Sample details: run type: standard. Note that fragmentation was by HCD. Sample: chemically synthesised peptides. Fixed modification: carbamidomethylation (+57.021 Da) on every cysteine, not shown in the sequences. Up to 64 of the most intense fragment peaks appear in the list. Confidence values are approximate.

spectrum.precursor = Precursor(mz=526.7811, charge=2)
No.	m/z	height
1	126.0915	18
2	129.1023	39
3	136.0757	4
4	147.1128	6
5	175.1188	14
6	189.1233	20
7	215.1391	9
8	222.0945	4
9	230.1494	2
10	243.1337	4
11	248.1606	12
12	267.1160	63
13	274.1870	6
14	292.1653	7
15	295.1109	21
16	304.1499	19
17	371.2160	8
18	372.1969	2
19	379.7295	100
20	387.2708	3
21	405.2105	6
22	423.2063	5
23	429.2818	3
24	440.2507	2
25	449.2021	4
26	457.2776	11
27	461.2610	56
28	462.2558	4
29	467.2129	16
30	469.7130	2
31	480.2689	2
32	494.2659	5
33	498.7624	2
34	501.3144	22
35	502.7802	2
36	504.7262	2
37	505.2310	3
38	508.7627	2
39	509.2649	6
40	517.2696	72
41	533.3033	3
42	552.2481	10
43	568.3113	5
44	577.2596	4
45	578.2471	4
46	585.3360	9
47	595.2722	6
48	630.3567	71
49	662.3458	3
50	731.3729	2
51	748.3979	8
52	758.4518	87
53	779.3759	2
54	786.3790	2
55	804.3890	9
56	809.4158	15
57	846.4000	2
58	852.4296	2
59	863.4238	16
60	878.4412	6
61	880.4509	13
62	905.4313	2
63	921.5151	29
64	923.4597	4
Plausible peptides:
1. MYKENLVR, confident, 99%
Modifications: none | Theoretical neutral mass: 1051.5485 Da | Mass error: -0.8 ppm | Observed mass: 1051.548 Da | Order not shown by the fragments: none
Fragment matches: 379.73 -> y6^2, 758.45 -> y6, 630.36 -> y5, 267.12 -> a2, 461.26 -> y7^2, 921.52 -> y7, 501.31 -> y4, 295.11 -> b2, 175.12 -> y1, 552.25 -> b4, 371.22 -> y6-NH3^2, 292.17 -> int. YK, 878.44 -> b7, 274.19 -> y2, 423.21 -> b3, 136.08 -> Imm-Y, 387.27 -> y3, 779.38 -> b6
Probable co-eluting peptide: ELFERETK [z=2] - 147.11 -> y1, 243.13 -> b2, 248.16 -> y2, 533.30 -> y4, 662.35 -> y5, 804.39 -> b6, 809.42 -> y6, 905.43 -> b7